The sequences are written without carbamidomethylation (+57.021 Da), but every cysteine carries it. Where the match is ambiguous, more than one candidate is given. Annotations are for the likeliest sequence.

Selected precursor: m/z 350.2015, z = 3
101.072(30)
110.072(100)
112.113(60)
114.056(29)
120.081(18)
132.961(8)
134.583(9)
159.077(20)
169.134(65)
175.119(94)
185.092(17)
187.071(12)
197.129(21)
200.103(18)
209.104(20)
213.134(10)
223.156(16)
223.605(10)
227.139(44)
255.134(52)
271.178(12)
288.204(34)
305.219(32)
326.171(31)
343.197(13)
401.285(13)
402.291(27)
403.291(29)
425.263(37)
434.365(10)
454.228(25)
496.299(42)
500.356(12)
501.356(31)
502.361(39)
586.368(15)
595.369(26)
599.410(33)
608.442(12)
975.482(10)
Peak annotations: y1 +R (175.119), y2 +L (288.204), y3 +H (425.263), y3^2+ (213.134), y4 +A (496.299), y5 +V (595.369), b2 +[Delta:H(2)C(2)]-LD (255.134), b3 +A (326.171), b4 +Q (454.228), y2-NH3 (271.178), a1 (112.113), a2 (227.139), int(DA-CO) (159.077), int(DA) (187.071), int(AQ) (200.103), int(AH) (209.104), immonium Q (101.072), immonium H (110.072)
Putative IDs:
1. [Delta:H(2)C(2)]-LDAQVAHLR | 85%
2. none of these | 15%
Modifications: an acetaldehyde adduct on the N-terminus | Precursor mass error: +0.1 ppm | Explained intensity: 59% | Bonds covered: 7 of 8 | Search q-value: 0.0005 | Source protein: Uncharacterized protein (H16_A1984, Q0KA86) | Protein positions: 59-67 | Species: Cupriavidus necator | Order taken from the database: L1-D2

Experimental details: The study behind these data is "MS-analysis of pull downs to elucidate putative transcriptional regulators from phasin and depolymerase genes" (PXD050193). The sample was sourced from Cupriavidus necator H16. Conditions of this sample: strain: Re2058/pCB113 (derived from H16); material: promoter pull-down eluate from crude protein extract; medium: mineral salts medium with canola oil and urea; treatment: promoter DNA pull-down. For digestion, trypsin was used. Data acquired on Q Exactive HF. These are deconvoluted peaks, so an ion of higher charge, the precursor included, can appear at its 1+ m/z.